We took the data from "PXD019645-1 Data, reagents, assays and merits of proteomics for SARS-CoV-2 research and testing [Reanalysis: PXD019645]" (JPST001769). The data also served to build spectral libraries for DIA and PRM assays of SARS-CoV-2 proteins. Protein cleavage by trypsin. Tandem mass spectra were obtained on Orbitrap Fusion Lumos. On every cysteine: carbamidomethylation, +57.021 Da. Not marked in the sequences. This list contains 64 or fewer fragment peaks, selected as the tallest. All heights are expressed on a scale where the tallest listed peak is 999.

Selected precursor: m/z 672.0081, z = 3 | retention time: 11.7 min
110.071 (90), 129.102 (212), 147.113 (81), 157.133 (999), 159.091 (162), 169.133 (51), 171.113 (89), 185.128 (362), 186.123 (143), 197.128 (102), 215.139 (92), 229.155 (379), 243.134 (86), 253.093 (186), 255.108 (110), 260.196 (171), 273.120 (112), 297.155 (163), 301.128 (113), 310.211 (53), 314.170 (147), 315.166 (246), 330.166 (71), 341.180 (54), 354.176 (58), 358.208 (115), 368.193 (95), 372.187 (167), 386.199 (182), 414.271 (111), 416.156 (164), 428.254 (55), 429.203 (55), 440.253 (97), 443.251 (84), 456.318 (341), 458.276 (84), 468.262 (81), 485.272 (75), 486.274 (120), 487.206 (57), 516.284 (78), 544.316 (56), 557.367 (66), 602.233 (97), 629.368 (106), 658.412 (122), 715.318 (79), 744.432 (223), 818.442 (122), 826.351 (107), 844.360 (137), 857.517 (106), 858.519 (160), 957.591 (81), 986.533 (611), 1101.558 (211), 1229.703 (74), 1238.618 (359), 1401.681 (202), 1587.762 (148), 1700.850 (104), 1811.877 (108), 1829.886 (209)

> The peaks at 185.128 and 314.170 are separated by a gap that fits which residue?
The peaks are 129.042 apart, matching glutamate (E) with residue mass 129.043.

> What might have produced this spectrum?
1. AIELWYHDPACTTPVLK: almost certain, 99%

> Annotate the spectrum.
110.071 is Imm-H | 129.102 is y1-18 | 147.113 is y1 | 157.133 is a2 | 159.091 is Imm-W | 169.133 is int PV-28 | 185.128 is b2 | 197.128 is int PV | 215.139 is int IE-28 | 243.134 is int IE | 253.093 is int HD | 260.196 is y2 | 301.128 is int YH | 310.211 is int PVL | 314.170 is b3 | 416.156 is int YHD | 456.318 is y4 | 487.206 is int WYH | 557.367 is y5 | 602.233 is int WYHD | 658.412 is y6 | 818.442 is y7 | 986.533 is y9 | 1101.558 is y10 | 1238.618 is y11 | 1401.681 is y12 | 1587.762 is y13 | 1700.850 is y14 | 1811.877 is y15-18 | 1829.886 is y15

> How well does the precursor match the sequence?
The mass error is -0.3 ppm, as the calculated m/z is 672.0083.